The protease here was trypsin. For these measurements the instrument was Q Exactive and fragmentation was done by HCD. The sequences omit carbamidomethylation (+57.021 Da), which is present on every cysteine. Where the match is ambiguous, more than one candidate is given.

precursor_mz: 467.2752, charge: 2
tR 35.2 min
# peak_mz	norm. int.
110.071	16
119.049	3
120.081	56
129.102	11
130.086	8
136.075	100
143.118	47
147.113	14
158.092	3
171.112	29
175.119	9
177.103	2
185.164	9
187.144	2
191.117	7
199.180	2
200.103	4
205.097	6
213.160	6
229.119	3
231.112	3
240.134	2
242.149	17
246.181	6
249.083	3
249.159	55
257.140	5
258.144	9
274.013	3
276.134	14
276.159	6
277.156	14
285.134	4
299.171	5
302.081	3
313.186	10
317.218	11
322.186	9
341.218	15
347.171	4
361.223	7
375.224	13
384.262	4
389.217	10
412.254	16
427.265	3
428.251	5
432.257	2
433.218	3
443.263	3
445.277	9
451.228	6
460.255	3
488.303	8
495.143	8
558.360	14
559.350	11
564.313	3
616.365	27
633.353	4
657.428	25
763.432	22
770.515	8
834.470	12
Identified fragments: 147.113 is y1; 375.224 is y3; 488.303 is y4; 616.365 is y6; 763.432 is y7; 834.470 is y8; 171.112 is b2; 129.102 is y1-H2O; 130.086 is y1-NH3; 258.144 is y2-H2O; 143.118 is a2; 242.149 is int. GAL; 276.134 is int. AFG; 341.218 is int. GALV; 347.171 is int. AFGA; 389.217 is int. FGAL; 120.081 is immonium F
Top candidate: VAFGALVEK, 99%
Modifications: none | Molecular formula: C44H72N10O12 | Monoisotopic mass: 932.5331 Da | Cleavages seen: 6 of 8 | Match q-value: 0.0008 | Observed mass: 932.536 Da